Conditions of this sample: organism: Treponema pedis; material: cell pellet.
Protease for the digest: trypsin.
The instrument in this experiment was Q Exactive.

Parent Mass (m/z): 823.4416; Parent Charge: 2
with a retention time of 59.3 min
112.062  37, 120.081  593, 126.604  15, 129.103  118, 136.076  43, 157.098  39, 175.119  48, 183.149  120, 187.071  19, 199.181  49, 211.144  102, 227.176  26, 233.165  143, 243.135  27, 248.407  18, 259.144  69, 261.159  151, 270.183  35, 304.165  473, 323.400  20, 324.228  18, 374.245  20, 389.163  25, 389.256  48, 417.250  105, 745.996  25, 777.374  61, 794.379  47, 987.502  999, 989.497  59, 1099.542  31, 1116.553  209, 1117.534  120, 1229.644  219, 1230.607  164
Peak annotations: y9 = 987.502; imm F = 120.081; b3 = 304.165; y11 = 1229.644; y10 = 1116.553; int(FI) = 261.159; int(FI-CO) = 233.165; int(PI-CO) = 183.149; a2 = 129.103; b4 = 417.250; int(PI) = 211.144; y7 = 777.374; int(II-CO) = 199.181; y1 = 175.119; a4 = 389.256; b2 = 157.098; y10-NH3 = 1099.542; int(IE) = 243.135; int(II) = 227.176; y3-NH3 = 389.163; int(FII) = 374.245
Peptide matches:
#1 GVFIIEPISGNLAC[Carbamidomethyl]R: firm
Modified residues: carbamidomethylation on C14 | Monoisotopic mass: 1644.8658 Da | Precursor error: +1.8 ppm | Bond coverage: 7 of 14 | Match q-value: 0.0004 | From protein: Coenzyme A biosynthesis bifunctional protein CoaBC (dfp, S5ZQL9) | Residues: 141-155